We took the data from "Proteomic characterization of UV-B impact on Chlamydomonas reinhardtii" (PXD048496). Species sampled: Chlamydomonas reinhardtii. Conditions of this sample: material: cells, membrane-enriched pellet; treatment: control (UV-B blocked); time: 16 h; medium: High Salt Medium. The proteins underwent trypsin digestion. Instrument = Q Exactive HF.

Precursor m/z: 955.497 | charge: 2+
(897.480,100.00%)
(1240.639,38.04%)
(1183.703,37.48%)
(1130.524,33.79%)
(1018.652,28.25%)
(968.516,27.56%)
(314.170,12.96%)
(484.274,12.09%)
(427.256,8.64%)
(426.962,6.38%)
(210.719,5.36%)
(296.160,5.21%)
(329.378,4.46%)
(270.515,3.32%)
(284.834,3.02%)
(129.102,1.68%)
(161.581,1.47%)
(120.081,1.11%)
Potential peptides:
- (fo)-VSVIGWGSQAPAQAQNLR | tentative, 40%
- something else | tentative, 60%
Observed mass: 1908.979 Da
Annotation: {"y8": 897.480, "y12": 1240.639, "y9": 968.516, "b3": 314.170, "b5": 484.274, "b4": 427.256, "b3-H2O": 296.160}